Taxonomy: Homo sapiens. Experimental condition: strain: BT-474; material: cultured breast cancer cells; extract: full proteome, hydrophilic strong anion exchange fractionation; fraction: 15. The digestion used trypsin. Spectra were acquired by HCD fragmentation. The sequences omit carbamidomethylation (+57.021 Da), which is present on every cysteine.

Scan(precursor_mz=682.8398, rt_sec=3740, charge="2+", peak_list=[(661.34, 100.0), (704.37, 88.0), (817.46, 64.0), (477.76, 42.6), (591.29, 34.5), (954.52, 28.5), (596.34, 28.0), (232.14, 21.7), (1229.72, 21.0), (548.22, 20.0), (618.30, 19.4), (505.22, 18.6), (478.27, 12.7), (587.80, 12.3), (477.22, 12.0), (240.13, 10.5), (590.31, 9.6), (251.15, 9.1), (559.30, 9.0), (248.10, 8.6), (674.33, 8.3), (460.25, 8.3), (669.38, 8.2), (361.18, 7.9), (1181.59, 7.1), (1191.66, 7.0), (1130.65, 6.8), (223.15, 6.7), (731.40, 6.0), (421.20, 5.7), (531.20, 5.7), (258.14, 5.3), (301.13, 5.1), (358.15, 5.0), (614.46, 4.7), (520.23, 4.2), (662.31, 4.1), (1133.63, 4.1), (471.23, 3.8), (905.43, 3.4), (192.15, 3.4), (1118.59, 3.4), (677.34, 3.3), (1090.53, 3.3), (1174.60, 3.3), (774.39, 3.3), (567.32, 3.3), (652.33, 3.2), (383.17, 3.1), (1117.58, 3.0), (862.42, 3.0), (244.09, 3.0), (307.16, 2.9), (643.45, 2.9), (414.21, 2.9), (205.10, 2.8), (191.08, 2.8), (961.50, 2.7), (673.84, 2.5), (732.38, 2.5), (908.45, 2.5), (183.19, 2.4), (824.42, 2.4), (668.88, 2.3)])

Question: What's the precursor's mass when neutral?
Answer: 1363.665 Da, calculated as (m/z − 1.00728) × 2.

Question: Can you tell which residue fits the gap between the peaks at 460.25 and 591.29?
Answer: The match is methionine (M): gap 131.04, residue mass 131.04.

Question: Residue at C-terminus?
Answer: That is arginine (R).

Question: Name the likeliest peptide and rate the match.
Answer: [+43.0058]-FGYHIIMVEGR - 0.99

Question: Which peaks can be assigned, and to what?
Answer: 704.37 = y6, 817.46 = y7, 477.76 = y8 2+, 591.29 = y5, 954.52 = y8, 232.14 = y2, 548.22 = b4, 587.80 = y10 2+, 251.15 = int HI, 559.30 = y9 2+, 248.10 = b2, 674.33 = parent-NH3 2+, 460.25 = y4, 361.18 = y3, 223.15 = int HI-CO, 301.13 = int YH, 358.15 = int GYH, 520.23 = a4, 471.23 = int GYHI, 905.43 = b7, 1118.59 = y9 M+1, 1174.60 = y10, 774.39 = b6, 383.17 = a3, 1117.58 = y9, 414.21 = int YHI, 191.08 = b1, 673.84 = parent-H2O 2+